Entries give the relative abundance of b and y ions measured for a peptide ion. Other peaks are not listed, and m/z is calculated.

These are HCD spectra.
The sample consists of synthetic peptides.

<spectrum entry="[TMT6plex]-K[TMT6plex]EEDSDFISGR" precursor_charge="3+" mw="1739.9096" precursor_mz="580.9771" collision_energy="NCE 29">
<msms>
<Peak mz="175.1190" relInt="7.0" assignment="y(1)"/>
<Peak mz="294.2177" relInt="4.0" assignment="b(1)^2"/>
<Peak mz="319.1725" relInt="1.0" assignment="y(3)"/>
<Peak mz="358.7390" relInt="10.0" assignment="b(2)^2"/>
<Peak mz="423.2603" relInt="11.0" assignment="b(3)^2"/>
<Peak mz="480.7737" relInt="67.0" assignment="b(4)^2"/>
<Peak mz="524.2898" relInt="1.0" assignment="b(5)^2"/>
<Peak mz="579.3250" relInt="36.0" assignment="y(5)"/>
<Peak mz="581.8032" relInt="100.0" assignment="b(6)^2"/>
<Peak mz="655.3375" relInt="29.0" assignment="b(7)^2"/>
<Peak mz="694.3519" relInt="1.0" assignment="y(6)"/>
<Peak mz="711.8795" relInt="19.0" assignment="b(8)^2"/>
<Peak mz="755.3955" relInt="9.0" assignment="b(9)^2"/>
<Peak mz="781.3839" relInt="25.0" assignment="y(7)"/>
<Peak mz="783.9062" relInt="15.0" assignment="b(10)^2"/>
<Peak mz="896.4108" relInt="5.0" assignment="y(8)"/>
<Peak mz="1025.4534" relInt="5.0" assignment="y(9)"/>
<Peak mz="1154.4960" relInt="1.0" assignment="y(10)"/>
</msms>
</spectrum>

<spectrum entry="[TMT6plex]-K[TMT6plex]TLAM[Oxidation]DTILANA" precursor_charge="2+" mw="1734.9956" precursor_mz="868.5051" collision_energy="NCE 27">
<msms>
<Peak mz="204.0979" relInt="11.0" assignment="y(2)"/>
<Peak mz="275.1350" relInt="5.0" assignment="y(3)"/>
<Peak mz="388.2191" relInt="6.0" assignment="y(4)"/>
<Peak mz="567.8333" relInt="28.0" assignment="b(6)^2"/>
<Peak mz="587.4281" relInt="4.0" assignment="b(1)"/>
<Peak mz="618.3571" relInt="49.0" assignment="b(7)^2"/>
<Peak mz="674.8992" relInt="95.0" assignment="b(8)^2"/>
<Peak mz="688.4758" relInt="2.0" assignment="b(2)"/>
<Peak mz="731.4412" relInt="100.0" assignment="b(9)^2"/>
<Peak mz="766.9598" relInt="62.0" assignment="b(10)^2"/>
<Peak mz="801.5599" relInt="2.0" assignment="b(3)"/>
<Peak mz="823.9812" relInt="25.0" assignment="b(11)^2"/>
<Peak mz="872.5970" relInt="3.0" assignment="b(4)"/>
<Peak mz="1019.6324" relInt="1.0" assignment="b(5)"/>
<Peak mz="1134.6593" relInt="2.0" assignment="b(6)"/>
<Peak mz="1235.7070" relInt="4.0" assignment="b(7)"/>
<Peak mz="1348.7910" relInt="5.0" assignment="b(8)"/>
<Peak mz="1461.8751" relInt="2.0" assignment="b(9)"/>
</msms>
</spectrum>

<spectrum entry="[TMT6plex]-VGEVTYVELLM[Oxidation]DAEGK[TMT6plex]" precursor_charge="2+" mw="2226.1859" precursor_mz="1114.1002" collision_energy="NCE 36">
<msms>
<Peak mz="329.2386" relInt="48.0" assignment="b(1)"/>
<Peak mz="376.2757" relInt="30.0" assignment="y(1)"/>
<Peak mz="386.2601" relInt="16.0" assignment="b(2)"/>
<Peak mz="433.2972" relInt="81.0" assignment="y(2)"/>
<Peak mz="515.3027" relInt="96.0" assignment="b(3)"/>
<Peak mz="562.3398" relInt="29.0" assignment="y(3)"/>
<Peak mz="614.3711" relInt="57.0" assignment="b(4)"/>
<Peak mz="633.3769" relInt="100.0" assignment="y(4)"/>
<Peak mz="715.4188" relInt="58.0" assignment="b(5)"/>
<Peak mz="748.4039" relInt="30.0" assignment="y(5)"/>
<Peak mz="878.4821" relInt="63.0" assignment="b(6)"/>
<Peak mz="895.4393" relInt="10.0" assignment="y(6)"/>
<Peak mz="977.5505" relInt="61.0" assignment="b(7)"/>
<Peak mz="1008.5233" relInt="9.0" assignment="y(7)"/>
<Peak mz="1106.5931" relInt="92.0" assignment="b(8)"/>
<Peak mz="1121.6074" relInt="6.0" assignment="y(8)"/>
<Peak mz="1219.6771" relInt="59.0" assignment="b(9)"/>
<Peak mz="1250.6500" relInt="7.0" assignment="y(9)"/>
<Peak mz="1332.7612" relInt="31.0" assignment="b(10)"/>
<Peak mz="1349.7184" relInt="5.0" assignment="y(10)"/>
<Peak mz="1479.7966" relInt="2.0" assignment="b(11)"/>
<Peak mz="1594.8236" relInt="7.0" assignment="b(12)"/>
<Peak mz="1613.8293" relInt="6.0" assignment="y(12)"/>
<Peak mz="1898.9619" relInt="2.0" assignment="y(15)"/>
</msms>
</spectrum>

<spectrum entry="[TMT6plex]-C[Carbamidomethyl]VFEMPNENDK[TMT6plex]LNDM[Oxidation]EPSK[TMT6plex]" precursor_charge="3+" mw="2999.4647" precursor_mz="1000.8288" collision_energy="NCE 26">
<msms>
<Peak mz="376.2757" relInt="42.3" assignment="y(1)"/>
<Peak mz="390.2009" relInt="57.7" assignment="b(1)"/>
<Peak mz="463.3078" relInt="7.7" assignment="y(2)"/>
<Peak mz="489.2693" relInt="38.5" assignment="b(2)"/>
<Peak mz="560.3605" relInt="96.1" assignment="y(3)"/>
<Peak mz="636.3377" relInt="34.6" assignment="b(3)"/>
<Peak mz="689.4031" relInt="15.4" assignment="y(4)"/>
<Peak mz="765.3802" relInt="100.0" assignment="b(4)"/>
<Peak mz="768.4288" relInt="38.5" assignment="y(9)^2"/>
<Peak mz="836.4385" relInt="23.1" assignment="y(5)"/>
<Peak mz="882.9637" relInt="7.7" assignment="y(11)^2"/>
<Peak mz="896.4208" relInt="80.8" assignment="b(5)"/>
<Peak mz="911.9470" relInt="26.9" assignment="b(11)^2"/>
<Peak mz="951.4655" relInt="11.5" assignment="y(6)"/>
<Peak mz="968.4891" relInt="57.7" assignment="b(12)^2"/>
<Peak mz="1025.5105" relInt="15.4" assignment="b(13)^2"/>
<Peak mz="1053.0328" relInt="26.9" assignment="y(14)^2"/>
<Peak mz="1065.5084" relInt="7.7" assignment="y(7)"/>
<Peak mz="1083.0240" relInt="61.5" assignment="b(14)^2"/>
<Peak mz="1107.5165" relInt="3.8" assignment="b(7)"/>
<Peak mz="1118.5531" relInt="7.7" assignment="y(15)^2"/>
<Peak mz="1221.0630" relInt="7.7" assignment="b(16)^2"/>
<Peak mz="1236.5591" relInt="7.7" assignment="b(8)"/>
<Peak mz="1256.6086" relInt="11.5" assignment="y(17)^2"/>
<Peak mz="1313.1053" relInt="3.8" assignment="b(18)^2"/>
<Peak mz="1350.6019" relInt="7.7" assignment="b(9)"/>
<Peak mz="1465.6289" relInt="30.8" assignment="b(10)"/>
</msms>
</spectrum>

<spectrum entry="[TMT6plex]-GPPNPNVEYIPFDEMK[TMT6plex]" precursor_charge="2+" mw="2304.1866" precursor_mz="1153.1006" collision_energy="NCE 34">
<msms>
<Peak mz="287.1917" relInt="27.0" assignment="b(1)"/>
<Peak mz="376.2757" relInt="25.0" assignment="y(1)"/>
<Peak mz="384.2444" relInt="16.0" assignment="b(2)"/>
<Peak mz="507.3162" relInt="20.0" assignment="y(2)"/>
<Peak mz="595.3401" relInt="56.0" assignment="b(4)"/>
<Peak mz="636.3588" relInt="43.0" assignment="y(3)"/>
<Peak mz="692.3929" relInt="3.0" assignment="b(5)"/>
<Peak mz="751.3857" relInt="9.0" assignment="y(4)"/>
<Peak mz="806.4358" relInt="13.0" assignment="b(6)"/>
<Peak mz="898.4542" relInt="2.0" assignment="y(5)"/>
<Peak mz="905.5042" relInt="12.0" assignment="b(7)"/>
<Peak mz="995.5070" relInt="100.0" assignment="y(6)"/>
<Peak mz="1010.0084" relInt="48.0" assignment="y(15)^2"/>
<Peak mz="1034.5469" relInt="16.0" assignment="b(8)"/>
<Peak mz="1108.5909" relInt="14.0" assignment="y(7)"/>
<Peak mz="1197.6101" relInt="26.0" assignment="b(9)"/>
<Peak mz="1271.6543" relInt="10.0" assignment="y(8)"/>
<Peak mz="1310.6942" relInt="30.0" assignment="b(10)"/>
<Peak mz="1400.6969" relInt="9.0" assignment="y(9)"/>
<Peak mz="1499.7654" relInt="3.0" assignment="y(10)"/>
<Peak mz="1554.8154" relInt="1.0" assignment="b(12)"/>
<Peak mz="1669.8423" relInt="3.0" assignment="b(13)"/>
<Peak mz="1710.8611" relInt="7.0" assignment="y(12)"/>
</msms>
</spectrum>

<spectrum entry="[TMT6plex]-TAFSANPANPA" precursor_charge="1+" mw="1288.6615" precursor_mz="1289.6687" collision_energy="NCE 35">
<msms>
<Peak mz="187.1077" relInt="9.0" assignment="y(2)"/>
<Peak mz="301.1506" relInt="4.0" assignment="y(3)"/>
<Peak mz="402.2550" relInt="34.0" assignment="b(2)"/>
<Peak mz="469.2405" relInt="4.0" assignment="y(5)"/>
<Peak mz="549.3234" relInt="34.0" assignment="b(3)"/>
<Peak mz="636.3555" relInt="61.0" assignment="b(4)"/>
<Peak mz="707.3926" relInt="48.0" assignment="b(5)"/>
<Peak mz="821.4355" relInt="100.0" assignment="b(6)"/>
<Peak mz="918.4882" relInt="14.0" assignment="b(7)"/>
<Peak mz="989.5254" relInt="11.0" assignment="b(8)"/>
<Peak mz="1103.5682" relInt="6.0" assignment="b(9)"/>
</msms>
</spectrum>